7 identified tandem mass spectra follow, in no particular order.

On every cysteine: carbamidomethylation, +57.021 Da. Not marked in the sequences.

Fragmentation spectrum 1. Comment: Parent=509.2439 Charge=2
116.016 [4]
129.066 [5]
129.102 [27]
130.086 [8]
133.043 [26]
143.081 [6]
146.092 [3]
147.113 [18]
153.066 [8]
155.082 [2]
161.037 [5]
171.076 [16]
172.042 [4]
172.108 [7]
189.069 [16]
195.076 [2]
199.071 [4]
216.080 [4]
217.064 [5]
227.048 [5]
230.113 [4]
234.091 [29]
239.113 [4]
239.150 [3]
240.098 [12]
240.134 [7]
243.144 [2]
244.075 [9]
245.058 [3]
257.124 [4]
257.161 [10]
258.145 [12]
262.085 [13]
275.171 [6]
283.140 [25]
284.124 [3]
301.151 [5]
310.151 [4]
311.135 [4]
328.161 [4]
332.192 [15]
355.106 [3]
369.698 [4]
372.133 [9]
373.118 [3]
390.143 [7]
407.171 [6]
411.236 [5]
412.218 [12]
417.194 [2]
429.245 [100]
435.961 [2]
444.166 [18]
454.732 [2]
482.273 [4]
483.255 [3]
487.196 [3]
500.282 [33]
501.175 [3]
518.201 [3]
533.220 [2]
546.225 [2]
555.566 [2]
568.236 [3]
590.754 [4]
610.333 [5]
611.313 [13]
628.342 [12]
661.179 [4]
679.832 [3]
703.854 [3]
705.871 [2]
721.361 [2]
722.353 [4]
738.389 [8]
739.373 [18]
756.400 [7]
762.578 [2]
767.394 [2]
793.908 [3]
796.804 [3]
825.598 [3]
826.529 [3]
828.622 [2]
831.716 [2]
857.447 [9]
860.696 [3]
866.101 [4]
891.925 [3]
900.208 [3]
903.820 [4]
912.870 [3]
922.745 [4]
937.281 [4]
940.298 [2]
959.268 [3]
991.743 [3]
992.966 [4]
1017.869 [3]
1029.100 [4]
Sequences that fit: {"CTQQAPGQK": "99%"}
Chemical formula: C40H68N14O15S
Mass error: +2.3 ppm
Intensity explained: 60%
Cleavages seen: 8 of 8
Fragment assignments: 129.102 (y1-H2O); 130.086 (y1-NH3); 133.043 (a1); 147.113 (y1); 155.082 (internal PG); 230.113 (internal TQ); 234.091 (a2); 244.075 (b2-H2O); 257.124 (internal QQ); 257.161 (y2-H2O); 258.145 (y2-NH3); 262.085 (b2); 275.171 (y2); 283.140 (internal PGQ); 328.161 (internal QQA); 332.192 (y3); 372.133 (b3-H2O); 373.118 (b3-NH3); 390.143 (b3); 411.236 (y4-H2O); 412.218 (y4-NH3); 429.245 (y4); 483.255 (y5-NH3); 500.282 (y5); 501.175 (b4-NH3); 518.201 (b4); 611.313 (y6-NH3); 628.342 (y6); 739.373 (y7-NH3); 756.400 (y7); 857.447 (y8)

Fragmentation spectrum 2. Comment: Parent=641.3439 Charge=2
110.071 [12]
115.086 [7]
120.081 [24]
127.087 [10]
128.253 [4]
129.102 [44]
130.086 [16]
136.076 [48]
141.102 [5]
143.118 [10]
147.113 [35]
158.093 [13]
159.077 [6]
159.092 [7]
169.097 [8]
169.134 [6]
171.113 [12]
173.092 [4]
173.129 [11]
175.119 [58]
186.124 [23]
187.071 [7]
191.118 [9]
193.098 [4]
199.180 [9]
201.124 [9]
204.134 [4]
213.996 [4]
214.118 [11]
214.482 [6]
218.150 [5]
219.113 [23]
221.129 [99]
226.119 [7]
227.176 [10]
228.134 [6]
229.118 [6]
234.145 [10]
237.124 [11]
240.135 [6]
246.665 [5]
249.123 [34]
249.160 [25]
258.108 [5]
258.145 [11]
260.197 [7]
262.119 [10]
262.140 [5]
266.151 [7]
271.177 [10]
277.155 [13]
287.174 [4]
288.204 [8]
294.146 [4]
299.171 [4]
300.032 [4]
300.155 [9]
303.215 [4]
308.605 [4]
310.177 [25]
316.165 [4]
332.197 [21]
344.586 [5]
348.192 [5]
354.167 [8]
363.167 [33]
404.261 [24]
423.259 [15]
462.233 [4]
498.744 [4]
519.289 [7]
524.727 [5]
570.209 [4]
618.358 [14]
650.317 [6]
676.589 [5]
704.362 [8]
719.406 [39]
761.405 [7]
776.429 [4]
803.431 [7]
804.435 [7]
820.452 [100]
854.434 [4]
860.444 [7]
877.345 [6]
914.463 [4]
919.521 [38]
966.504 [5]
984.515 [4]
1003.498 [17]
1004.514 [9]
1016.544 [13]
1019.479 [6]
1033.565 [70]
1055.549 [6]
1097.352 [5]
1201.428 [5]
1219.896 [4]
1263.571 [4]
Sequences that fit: {"TFNVTTVDTKR": "99%"}
Chemical formula: C55H92N16O19
Mass error: +0.6 ppm
Intensity explained: 48%
Cleavages seen: 9 of 10
Fragment assignments: 120.081 (Imm-F); 158.093 (y1-NH3); 173.129 (internal VT-CO); 175.119 (y1); 186.124 (internal NV-CO); 201.124 (internal VT); 214.118 (internal NV); 221.129 (a2); 249.123 (b2); 262.119 (internal FN); 303.215 (y2); 363.167 (b3); 404.261 (y3); 462.233 (b4); 519.289 (y4); 618.358 (y5); 719.406 (y6); 803.431 (y7-NH3); 820.452 (y7); 919.521 (y8); 1016.544 (y9-NH3); 1033.565 (y9)

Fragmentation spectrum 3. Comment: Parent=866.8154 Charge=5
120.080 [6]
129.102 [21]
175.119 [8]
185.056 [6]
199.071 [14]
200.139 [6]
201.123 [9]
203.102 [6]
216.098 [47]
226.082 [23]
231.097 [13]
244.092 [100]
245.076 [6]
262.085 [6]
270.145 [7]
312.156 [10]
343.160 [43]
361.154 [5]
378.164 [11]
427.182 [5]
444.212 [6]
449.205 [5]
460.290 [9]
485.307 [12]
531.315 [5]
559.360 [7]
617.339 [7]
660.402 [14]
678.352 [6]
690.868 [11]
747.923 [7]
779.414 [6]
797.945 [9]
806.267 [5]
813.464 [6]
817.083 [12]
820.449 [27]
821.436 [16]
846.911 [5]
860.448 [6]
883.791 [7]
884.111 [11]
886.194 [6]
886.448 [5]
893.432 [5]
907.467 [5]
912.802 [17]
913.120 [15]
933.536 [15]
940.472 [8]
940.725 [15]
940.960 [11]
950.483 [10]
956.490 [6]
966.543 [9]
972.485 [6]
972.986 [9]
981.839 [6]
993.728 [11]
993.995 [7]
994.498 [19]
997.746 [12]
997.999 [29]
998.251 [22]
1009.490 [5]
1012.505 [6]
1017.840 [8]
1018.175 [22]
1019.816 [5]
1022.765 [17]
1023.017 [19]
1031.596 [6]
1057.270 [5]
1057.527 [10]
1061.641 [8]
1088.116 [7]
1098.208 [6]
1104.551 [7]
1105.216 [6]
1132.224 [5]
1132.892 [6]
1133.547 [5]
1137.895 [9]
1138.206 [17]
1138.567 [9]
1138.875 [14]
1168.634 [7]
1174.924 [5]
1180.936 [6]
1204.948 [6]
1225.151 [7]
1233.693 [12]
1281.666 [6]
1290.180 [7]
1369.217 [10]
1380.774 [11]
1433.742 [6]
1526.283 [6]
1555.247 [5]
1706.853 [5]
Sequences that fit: {"NEVTEFAKTCVADESAENCDKSLHTLFGDKLCTVATLR": "90%"}
Chemical formula: C182H293N51O65S3
Mass error: +1.3 ppm
Intensity explained: 42%
Cleavages seen: 19 of 37
Fragment assignments: 120.080 (Imm-F); 175.119 (y1); 216.098 (a2); 226.082 (b2-H2O); 244.092 (b2); 343.160 (b3); 361.154 (internal TCV); 427.182 (b4-NH3); 444.212 (b4); 449.205 (internal TEFA); 460.290 (y4); 531.315 (y9++); 559.360 (y5); 617.339 (y11++); 660.402 (y6); 690.868 (y12++); 797.945 (y14++); 817.083 (y21+++); 820.449 (y7); 883.791 (y23+++); 912.802 (y24+++); 933.536 (y8); 966.543 (y17++); 1017.840 (y27+++); 1018.175 (y27+++ M+1); 1137.895 (y30+++); 1225.151 (y21++); 1233.693 (y11)

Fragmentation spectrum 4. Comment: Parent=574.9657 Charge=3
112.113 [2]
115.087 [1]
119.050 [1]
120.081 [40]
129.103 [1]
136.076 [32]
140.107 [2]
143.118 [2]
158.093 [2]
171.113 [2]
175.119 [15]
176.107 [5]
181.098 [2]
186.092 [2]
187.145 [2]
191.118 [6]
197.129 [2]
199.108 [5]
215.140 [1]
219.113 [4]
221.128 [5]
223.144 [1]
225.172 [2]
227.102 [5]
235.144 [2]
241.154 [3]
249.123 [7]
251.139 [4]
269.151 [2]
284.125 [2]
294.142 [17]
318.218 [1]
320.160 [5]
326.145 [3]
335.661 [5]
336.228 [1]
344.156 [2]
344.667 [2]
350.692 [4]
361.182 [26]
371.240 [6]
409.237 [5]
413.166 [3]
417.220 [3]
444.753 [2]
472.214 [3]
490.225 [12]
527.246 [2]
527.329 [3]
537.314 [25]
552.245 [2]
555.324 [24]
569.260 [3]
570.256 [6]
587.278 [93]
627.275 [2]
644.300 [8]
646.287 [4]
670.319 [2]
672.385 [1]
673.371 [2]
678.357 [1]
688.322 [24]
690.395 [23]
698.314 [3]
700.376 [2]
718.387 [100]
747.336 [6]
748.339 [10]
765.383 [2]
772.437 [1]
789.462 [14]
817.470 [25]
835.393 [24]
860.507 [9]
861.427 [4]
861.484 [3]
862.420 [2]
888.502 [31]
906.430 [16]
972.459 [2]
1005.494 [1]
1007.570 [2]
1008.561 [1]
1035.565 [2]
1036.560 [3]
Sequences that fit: {"RITPSYVAFTPEGER": "99%"}
Chemical formula: C77H119N21O24
Mass error: +0.9 ppm
Intensity explained: 76%
Cleavages seen: 10 of 14
Fragment assignments: 120.081 (Imm-F); 136.076 (Imm-Y); 143.118 (internal VA-CO); 158.093 (y1-NH3); 171.113 (internal VA); 175.119 (y1); 181.098 (y3++); 187.145 (internal IT-CO); 191.118 (internal AF-CO); 197.129 (internal IT-H2O); 199.108 (internal TP); 215.140 (internal IT); 219.113 (internal AF); 221.128 (internal FT-CO); 227.102 (internal PE); 249.123 (internal FT); 284.125 (internal PEG); 294.142 (y5++); 320.160 (internal AFT); 335.661 (y6-H2O++); 344.156 (y3-NH3); 344.667 (y6++); 350.692 (b6-H2O++); 361.182 (y3); 371.240 (b3); 413.166 (internal PEGE); 444.753 (b8++); 472.214 (y4-H2O); 490.225 (y4); 527.329 (a5); 537.314 (b5-H2O); 555.324 (b5); 570.256 (y5-NH3); 587.278 (y5); 670.319 (y6-H2O); 688.322 (y6); 690.395 (a6); 700.376 (b6-H2O); 718.387 (b6); 835.393 (y7); 906.430 (y8); 1005.494 (y9); 1007.570 (a9); 1035.565 (b9); 1036.560 (b9 M+1)

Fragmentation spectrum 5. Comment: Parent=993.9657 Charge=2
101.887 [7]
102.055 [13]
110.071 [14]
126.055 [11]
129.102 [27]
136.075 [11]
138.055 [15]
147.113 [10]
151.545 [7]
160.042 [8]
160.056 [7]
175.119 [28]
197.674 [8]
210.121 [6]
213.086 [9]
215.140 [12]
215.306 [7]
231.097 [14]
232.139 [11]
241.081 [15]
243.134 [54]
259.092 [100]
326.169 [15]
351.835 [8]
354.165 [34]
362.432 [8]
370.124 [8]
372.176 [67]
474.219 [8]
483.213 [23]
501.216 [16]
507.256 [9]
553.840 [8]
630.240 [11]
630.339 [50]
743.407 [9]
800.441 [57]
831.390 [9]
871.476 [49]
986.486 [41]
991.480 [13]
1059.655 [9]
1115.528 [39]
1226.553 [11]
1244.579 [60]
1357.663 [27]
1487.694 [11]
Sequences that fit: {"EELEEIEEDAGLGNGGLGR": "99%"}
Chemical formula: C81H131N23O35
Mass error: -0.5 ppm
Intensity explained: 73%
Cleavages seen: 13 of 18
Fragment assignments: 102.055 (a1); 175.119 (y1); 215.140 (internal EL-CO); 231.097 (a2); 232.139 (y2); 241.081 (b2-H2O); 243.134 (internal EL); 259.092 (b2); 354.165 (b3-H2O); 372.176 (b3); 483.213 (b4-H2O); 501.216 (b4); 630.339 (y7); 743.407 (y8); 800.441 (y9); 871.476 (y10); 986.486 (y11); 1115.528 (y12); 1226.553 (y13-H2O); 1244.579 (y13); 1357.663 (y14)

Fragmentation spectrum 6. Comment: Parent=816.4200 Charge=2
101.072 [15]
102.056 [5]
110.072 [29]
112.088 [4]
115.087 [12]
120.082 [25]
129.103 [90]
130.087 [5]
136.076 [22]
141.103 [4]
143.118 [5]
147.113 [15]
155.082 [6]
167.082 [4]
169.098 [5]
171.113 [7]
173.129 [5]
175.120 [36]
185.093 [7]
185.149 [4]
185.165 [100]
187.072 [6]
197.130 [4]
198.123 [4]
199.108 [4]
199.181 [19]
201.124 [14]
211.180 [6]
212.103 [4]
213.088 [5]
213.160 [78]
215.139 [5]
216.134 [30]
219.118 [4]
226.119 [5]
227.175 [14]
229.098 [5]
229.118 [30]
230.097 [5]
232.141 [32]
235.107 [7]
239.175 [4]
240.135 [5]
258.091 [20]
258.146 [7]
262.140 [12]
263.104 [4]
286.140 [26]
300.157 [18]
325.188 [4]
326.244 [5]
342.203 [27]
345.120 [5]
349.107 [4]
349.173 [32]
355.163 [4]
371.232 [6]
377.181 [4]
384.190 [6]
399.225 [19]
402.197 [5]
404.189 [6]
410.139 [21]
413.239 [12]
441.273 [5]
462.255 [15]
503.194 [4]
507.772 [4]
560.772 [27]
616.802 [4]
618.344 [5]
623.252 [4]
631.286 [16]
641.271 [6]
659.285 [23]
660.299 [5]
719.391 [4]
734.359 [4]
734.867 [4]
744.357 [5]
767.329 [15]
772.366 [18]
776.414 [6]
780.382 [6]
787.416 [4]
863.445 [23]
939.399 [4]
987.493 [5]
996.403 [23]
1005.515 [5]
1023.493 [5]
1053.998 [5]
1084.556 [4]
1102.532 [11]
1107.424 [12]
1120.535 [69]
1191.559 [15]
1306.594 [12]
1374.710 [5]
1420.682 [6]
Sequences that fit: {"VLLDAPCSGTGVISKD": "99%"}
Chemical formula: C69H118N18O25S
Mass error: +1.1 ppm
Intensity explained: 38%
Cleavages seen: 12 of 15
Fragment assignments: 185.165 (a2); 213.160 (b2); 240.135 (internal TGV-H2O); 258.146 (internal TGV); 262.140 (y2); 300.157 (internal LDA); 326.244 (b3); 342.203 (internal LLD); 345.120 (internal PCS); 349.173 (y3); 413.239 (internal LLDA); 441.273 (b4); 462.255 (y4); 503.194 (internal PCSGT); 560.772 (y11++); 618.344 (y6); 719.391 (y7); 776.414 (y8); 863.445 (y9); 1023.493 (y10); 1102.532 (y11-H2O); 1120.535 (y11); 1191.559 (y12); 1306.594 (y13)

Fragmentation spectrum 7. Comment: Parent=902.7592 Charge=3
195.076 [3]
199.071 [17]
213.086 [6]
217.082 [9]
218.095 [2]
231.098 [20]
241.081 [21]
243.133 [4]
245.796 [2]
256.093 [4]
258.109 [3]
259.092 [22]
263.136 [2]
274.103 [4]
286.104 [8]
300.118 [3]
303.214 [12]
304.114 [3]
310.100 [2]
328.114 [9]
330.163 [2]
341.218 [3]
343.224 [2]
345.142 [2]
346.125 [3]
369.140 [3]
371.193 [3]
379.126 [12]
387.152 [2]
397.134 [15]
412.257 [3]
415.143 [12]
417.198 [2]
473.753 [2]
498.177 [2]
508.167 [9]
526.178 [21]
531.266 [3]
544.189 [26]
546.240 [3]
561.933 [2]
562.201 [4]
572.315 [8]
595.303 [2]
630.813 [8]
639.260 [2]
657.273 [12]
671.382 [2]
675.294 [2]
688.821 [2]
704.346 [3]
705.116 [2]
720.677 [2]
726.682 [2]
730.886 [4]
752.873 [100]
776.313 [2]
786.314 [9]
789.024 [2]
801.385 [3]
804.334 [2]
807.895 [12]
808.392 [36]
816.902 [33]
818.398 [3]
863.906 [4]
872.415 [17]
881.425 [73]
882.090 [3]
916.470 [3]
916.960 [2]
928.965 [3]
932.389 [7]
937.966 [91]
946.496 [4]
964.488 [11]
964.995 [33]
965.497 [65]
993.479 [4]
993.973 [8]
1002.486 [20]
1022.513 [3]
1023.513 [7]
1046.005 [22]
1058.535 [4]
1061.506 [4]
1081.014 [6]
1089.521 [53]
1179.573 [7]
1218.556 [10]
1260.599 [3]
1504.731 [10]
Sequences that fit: {"[+43.0058]-VKEESSELEQPFAQDTSSVGPDRK": "90%"}
Chemical formula: C113H180N32O45
Mass error: -8.2 ppm
Intensity explained: 66%
Cleavages seen: 15 of 23
Fragment assignments: 199.071 (internal ES-H2O); 213.086 (internal PD); 217.082 (internal ES); 231.098 (internal EE-CO); 241.081 (internal EE-H2O); 243.133 (internal EL); 258.109 (internal EQ); 259.092 (internal EE); 286.104 (internal ESS-H2O); 303.214 (y2); 304.114 (internal ESS); 328.114 (internal EES-H2O); 330.163 (internal SEL); 345.142 (internal QDT); 346.125 (internal EES); 371.193 (y7-NH3++); 417.198 (internal SSEL); 473.753 (y9++); 531.266 (y10++); 572.315 (y5); 630.813 (y12++); 671.382 (y6); 704.346 (y13++); 752.873 (y14++); 807.895 (y15-H2O++); 808.392 (y15-NH3++); 816.902 (y15++); 872.415 (y16-H2O++); 881.425 (y16++); 928.965 (y17-H2O++); 937.966 (y17++); 946.496 (y9); 993.479 (y18-H2O++); 993.973 (y18-NH3++); 1002.486 (y18++); 1046.005 (y19++); 1081.014 (y20-NH3++); 1089.521 (y20++); 1218.556 (y22++); 1504.731 (y14)

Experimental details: Sample organism: Homo sapiens. Fragmentation was done with HCD.